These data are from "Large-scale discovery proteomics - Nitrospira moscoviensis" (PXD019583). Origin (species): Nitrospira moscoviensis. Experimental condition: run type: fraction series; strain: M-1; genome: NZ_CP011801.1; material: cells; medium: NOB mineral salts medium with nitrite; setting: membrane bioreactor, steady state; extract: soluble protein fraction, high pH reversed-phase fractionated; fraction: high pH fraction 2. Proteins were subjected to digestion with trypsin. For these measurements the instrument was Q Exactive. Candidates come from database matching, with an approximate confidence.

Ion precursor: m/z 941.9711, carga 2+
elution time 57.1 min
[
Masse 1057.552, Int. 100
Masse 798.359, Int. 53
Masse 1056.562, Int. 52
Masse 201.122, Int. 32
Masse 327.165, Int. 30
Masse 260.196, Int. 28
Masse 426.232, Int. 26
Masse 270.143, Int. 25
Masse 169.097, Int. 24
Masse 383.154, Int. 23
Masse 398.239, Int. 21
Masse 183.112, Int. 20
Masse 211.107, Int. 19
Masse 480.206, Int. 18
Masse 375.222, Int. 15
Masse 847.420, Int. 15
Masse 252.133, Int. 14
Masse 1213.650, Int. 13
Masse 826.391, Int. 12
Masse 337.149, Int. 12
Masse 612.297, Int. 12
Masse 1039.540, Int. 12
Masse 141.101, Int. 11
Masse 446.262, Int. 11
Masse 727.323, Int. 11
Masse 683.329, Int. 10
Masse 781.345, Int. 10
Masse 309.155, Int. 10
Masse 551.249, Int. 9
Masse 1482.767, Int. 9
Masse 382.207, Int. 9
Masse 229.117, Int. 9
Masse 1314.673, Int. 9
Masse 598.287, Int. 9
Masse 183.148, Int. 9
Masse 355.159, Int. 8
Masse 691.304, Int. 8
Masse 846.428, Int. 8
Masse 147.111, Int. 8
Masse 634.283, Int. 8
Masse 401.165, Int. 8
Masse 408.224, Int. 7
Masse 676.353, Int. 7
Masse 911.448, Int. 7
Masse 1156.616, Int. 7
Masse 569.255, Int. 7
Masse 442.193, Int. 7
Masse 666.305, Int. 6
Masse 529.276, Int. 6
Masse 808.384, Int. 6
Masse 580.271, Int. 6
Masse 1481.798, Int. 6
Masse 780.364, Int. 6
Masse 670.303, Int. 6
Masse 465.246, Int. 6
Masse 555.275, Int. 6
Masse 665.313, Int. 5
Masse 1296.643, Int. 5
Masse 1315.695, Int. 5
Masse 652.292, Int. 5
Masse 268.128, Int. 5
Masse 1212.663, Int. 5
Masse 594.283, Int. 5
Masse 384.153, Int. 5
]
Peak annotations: 147.111 [y1 +K]; 260.196 [y2 +L]; 375.222 [y3 +N[+0.9840]]; 446.262 [y4 +A]; 676.353 [y6 +TE]; 847.420 [y8 +GN]; 1057.552 [y10 +PI]; 529.276 [y10^2+]; 1156.616 [y11 +V]; 1213.650 [y12 +G]; 1314.673 [y13 +T]; 1482.767 [y15 +PA]; 229.117 [b2 +EV]; 401.165 [b4 +GD]; 569.255 [b6 +PA]; 670.303 [b7 +T]; 727.323 [b8 +G]; 826.391 [b9 +V]; 1039.540 [y10-H2O]; 211.107 [b2-H2O]; 268.128 [b3-H2O]; 383.154 [b4-H2O]; 480.206 [b5-H2O]; 551.249 [b6-H2O]; 652.292 [b7-H2O]; 808.384 [b9-H2O]; 201.122 [a2]; 141.101 [int(PA-CO)]; 169.097 [int(PA)]; 252.133 [int(PAT-H2O)]; 270.143 [int(PAT)]; 327.165 [int(PATG)]; 382.207 [int(PIGN)]; 426.232 [int(PATGV)]; 612.297 [int(PIGNTE)]
Top hit: EVGDPATGVPIGNTEAN[+0.9840]LK
How sure: 99%
Formula: C80H131N21O31
Mass error: -2.3 ppm
Measured neutral mass: 1881.928 Da
Stretches of unproven order: E1-V2, G3-D4, P5-A6, P10-I11, G12-N13, T14-E15